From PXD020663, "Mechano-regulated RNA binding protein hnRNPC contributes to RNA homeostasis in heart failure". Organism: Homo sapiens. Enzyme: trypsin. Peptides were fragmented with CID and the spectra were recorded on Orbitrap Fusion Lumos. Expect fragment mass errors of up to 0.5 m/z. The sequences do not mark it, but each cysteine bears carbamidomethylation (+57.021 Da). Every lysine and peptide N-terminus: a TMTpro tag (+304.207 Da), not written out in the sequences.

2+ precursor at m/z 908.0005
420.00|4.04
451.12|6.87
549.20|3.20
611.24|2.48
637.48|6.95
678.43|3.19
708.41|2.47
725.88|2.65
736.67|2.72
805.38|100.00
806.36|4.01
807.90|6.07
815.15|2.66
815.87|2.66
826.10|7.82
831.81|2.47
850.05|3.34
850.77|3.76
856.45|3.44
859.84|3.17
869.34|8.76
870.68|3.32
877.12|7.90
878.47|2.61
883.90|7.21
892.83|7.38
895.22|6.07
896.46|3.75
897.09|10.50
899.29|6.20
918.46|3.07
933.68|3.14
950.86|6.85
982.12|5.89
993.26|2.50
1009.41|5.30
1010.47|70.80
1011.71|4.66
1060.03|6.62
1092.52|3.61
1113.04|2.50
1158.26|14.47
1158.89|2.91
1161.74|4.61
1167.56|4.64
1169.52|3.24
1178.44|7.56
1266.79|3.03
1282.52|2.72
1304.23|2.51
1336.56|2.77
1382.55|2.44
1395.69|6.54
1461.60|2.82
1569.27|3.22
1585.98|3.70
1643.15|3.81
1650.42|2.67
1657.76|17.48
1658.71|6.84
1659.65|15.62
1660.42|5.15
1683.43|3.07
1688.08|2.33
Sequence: DEYNALPAWK
Confidence in the match: 99%
Modifications: only the fixed ones; Chemical formula: C72[13C]14H129N15[15N]4O23; Monoisotopic mass: 1813.9860 Da; Precursor error: +0.3 ppm; Intensity explained: 50%; Backbone bonds with an ion: 7 of 9; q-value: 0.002
Peak annotations: b1 420.00, y1 451.12, b2 549.20, y2 637.48, y3 708.41, y4 805.38, y4 M+1 806.36, a5 869.34, b5 897.09, y5 918.46, b6-NH3 993.26, b6 1010.47, b8 1178.44, a9 1336.56, y9 1395.69